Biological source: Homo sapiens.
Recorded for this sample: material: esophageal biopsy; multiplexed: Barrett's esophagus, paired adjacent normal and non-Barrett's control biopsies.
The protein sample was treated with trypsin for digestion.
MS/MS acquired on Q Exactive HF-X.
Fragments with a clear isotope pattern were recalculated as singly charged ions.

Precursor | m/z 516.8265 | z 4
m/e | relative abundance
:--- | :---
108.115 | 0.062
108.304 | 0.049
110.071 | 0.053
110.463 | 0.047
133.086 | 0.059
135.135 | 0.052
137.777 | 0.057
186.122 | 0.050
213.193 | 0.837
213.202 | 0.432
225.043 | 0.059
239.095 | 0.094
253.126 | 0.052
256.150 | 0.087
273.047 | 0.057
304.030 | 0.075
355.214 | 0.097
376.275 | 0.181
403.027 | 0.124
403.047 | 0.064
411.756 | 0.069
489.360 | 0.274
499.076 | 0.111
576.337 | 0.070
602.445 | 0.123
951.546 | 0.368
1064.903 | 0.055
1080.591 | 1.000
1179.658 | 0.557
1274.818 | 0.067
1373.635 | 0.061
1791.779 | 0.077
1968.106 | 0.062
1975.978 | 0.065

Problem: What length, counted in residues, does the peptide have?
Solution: It has 15 residues.

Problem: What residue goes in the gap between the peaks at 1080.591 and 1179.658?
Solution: With a residue mass of 99.068, valine (V) matches the gap of 99.067.

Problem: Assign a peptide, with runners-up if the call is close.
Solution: (tmt)-ALTGHLEEVVLALLK(tmt) - secure, 99%

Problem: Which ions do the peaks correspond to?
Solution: imm. H (110.071); b5²⁺ (355.214); y1 (376.275); b6²⁺ (411.756); y2 (489.360); y3 (602.445); b7 (951.546); b8 (1080.591); b9 (1179.658)

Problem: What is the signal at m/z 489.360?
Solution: The signal at m/z 489.360 is annotated y2: the last 2 residues (LK), charge 1+.